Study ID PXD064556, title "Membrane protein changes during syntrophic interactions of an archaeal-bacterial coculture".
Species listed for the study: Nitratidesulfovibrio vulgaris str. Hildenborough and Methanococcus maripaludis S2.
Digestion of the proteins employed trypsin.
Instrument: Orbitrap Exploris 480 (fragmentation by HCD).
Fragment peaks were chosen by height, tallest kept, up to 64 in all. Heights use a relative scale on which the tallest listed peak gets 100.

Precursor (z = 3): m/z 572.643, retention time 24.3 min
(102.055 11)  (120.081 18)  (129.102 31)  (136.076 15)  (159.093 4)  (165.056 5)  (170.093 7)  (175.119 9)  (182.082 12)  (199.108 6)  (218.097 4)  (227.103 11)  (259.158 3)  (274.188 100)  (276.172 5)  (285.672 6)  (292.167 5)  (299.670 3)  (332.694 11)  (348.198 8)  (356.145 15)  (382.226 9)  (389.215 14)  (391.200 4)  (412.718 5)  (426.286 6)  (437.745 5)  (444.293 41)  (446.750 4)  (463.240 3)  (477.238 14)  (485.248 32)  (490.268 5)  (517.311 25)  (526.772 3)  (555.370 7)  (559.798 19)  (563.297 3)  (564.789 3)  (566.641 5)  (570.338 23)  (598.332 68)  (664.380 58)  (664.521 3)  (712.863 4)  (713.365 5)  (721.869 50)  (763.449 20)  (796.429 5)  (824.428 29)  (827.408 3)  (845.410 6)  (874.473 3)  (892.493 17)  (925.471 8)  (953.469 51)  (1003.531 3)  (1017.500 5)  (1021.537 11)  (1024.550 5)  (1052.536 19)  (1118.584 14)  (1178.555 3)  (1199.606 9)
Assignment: AREQLPEEVFKDVR
Match probability: 99%
PTMs: none
Calculated mass: 1714.9002 Da
Share of listed intensity explained: 82%
Bond coverage: 10 of 13
Protein: Translation initiation factor 2 subunit beta (eif2b, Q6M0H3)
Location: 14-27
Species: Methanococcus maripaludis
Neutral mass: 1714.907 Da
Marked peaks:
175.119 y1
274.188 y2
389.215 y3
517.311 y4
259.158 y4++
664.380 y5
332.694 y5++
763.449 y6
382.226 y6++
892.493 y7
446.750 y7++
1021.537 y8
1118.584 y9
559.798 y9++
485.248 b4
598.332 b5
299.670 b5++
348.198 b6++
824.428 b7
412.718 b7++
953.469 b8
477.238 b8++
1052.536 b9
526.772 b9++
1199.606 b10
721.869 b12++
874.473 y7-H2O
437.745 y7-H2O++
1003.531 y8-H2O
170.093 b3-H2O++
712.863 b12-H2O++
570.338 a5
796.429 a7
925.471 a8
1024.550 a9
566.641 p-H2O+++
199.108 int(PE-CO)
227.103 int(PE)
276.172 int(FK)
356.145 int(PEE)
391.200 int(FKD)
490.268 int(VFKD)
102.055 immonium E
120.081 immonium F
713.365 b12-H2O++ iso1